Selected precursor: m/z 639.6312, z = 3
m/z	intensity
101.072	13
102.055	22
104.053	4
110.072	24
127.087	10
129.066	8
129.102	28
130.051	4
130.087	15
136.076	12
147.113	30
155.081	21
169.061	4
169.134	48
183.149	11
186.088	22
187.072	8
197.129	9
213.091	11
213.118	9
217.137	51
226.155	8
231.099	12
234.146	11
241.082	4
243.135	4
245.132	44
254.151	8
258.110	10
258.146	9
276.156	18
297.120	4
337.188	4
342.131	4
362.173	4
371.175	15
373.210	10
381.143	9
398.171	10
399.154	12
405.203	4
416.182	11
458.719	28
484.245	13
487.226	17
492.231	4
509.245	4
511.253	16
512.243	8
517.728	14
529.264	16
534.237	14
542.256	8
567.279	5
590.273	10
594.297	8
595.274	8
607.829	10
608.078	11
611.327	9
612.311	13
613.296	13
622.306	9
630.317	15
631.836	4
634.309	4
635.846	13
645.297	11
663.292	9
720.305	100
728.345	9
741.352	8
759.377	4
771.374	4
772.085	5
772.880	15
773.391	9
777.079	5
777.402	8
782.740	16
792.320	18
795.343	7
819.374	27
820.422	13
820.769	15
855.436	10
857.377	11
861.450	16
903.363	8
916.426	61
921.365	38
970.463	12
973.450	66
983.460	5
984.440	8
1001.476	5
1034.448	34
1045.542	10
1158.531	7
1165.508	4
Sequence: QETGITEGQGPVGEEEEK (confident, 99%)
Modifications: none; Theoretical neutral mass: 1915.8647 Da; Matched intensity: 43%; Backbone bonds with an ion: 14 of 17; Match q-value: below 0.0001; From protein: Density-regulated protein (Denr, Q9CQJ6); Location: 76-93; Taxon: Mus musculus; Observed mass: 1915.872 Da; Residues the ladder does not order: Q1-E2, T3-G4, G8-Q9
Identified fragments:
101.072	a1
102.055	imm. E
129.102	y1-18
130.087	y1-17
147.113	y1
241.082	b2-17
254.151	int GPV
258.110	b2
258.146	y2-18
276.156	y2
342.131	b3-17
373.210	int TGIT
398.171	b4-18
399.154	b4-17
405.203	y3
416.182	b4
458.719	y8^2
487.226	y9^2
511.253	b5-18
512.243	b5-17
529.264	b5
534.237	y4
542.256	y10-18^2
630.317	b6
663.292	y5
720.305	y6
741.352	b7-18
819.374	y7
916.426	y8
973.450	y9
983.460	b10-18
984.440	b10-17
1158.531	y11

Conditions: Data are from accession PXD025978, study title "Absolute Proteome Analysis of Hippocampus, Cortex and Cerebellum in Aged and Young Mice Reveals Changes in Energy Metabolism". The biological material was derived from Mus musculus. Sample conditions: strain: C57BL/10J; extract: SDS lysate, MED FASP LysC and trypsin digest. Proteolytic enzyme: trypsin. MS instrument: Q Exactive HF | fragmentation: HCD.